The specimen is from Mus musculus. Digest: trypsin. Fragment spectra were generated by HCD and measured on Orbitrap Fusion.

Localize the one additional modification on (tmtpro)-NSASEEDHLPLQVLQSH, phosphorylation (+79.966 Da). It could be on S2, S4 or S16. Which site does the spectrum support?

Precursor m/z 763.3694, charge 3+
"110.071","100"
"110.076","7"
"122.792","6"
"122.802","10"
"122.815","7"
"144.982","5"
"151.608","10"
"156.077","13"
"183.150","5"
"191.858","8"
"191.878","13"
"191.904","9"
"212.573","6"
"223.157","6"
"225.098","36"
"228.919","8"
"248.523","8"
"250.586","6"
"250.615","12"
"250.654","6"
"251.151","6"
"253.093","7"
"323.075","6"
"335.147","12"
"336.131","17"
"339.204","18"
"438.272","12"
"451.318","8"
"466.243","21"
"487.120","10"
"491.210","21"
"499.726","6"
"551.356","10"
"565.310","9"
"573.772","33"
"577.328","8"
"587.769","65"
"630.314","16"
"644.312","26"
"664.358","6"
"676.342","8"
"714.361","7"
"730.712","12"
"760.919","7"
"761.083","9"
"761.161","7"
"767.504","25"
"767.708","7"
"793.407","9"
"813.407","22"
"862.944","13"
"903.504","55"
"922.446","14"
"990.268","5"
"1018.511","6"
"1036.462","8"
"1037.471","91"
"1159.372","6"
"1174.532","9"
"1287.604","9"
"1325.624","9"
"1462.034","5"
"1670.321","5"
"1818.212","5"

The evidence from b8++ at 587.769, b9++ at 644.312 and b7+ at 1037.471 fits S16 and not S4. Localization to S16 is in line with b8++ at 587.769, b9++ at 644.312 and b7+ at 1037.471; localization to S2 is not. The peptide is (tmtpro)-NSASEEDHLPLQVLQS(ph)H; the site is S16.

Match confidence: 99%
Ions assigned:
imm H	110.071
y1+	156.077
int. HL-CO	223.157
y2-H3PO4+	225.098
int. HL	251.151
int. DH	253.093
y2+	323.075
int. PLQ	339.204
int. PLQV	438.272
y4-H3PO4+	466.243
int. PLQVL	551.356
y5-H3PO4+	565.310
b3+	577.328
b8++	587.769
b9++	644.312
b4+	664.358
precursor-H3PO4+++	730.712
b5+	793.407
b12++	813.407
b13++	862.944
y8-H3PO4+	903.504
b6+	922.446
b7+	1037.471
b8+	1174.532
b9+	1287.604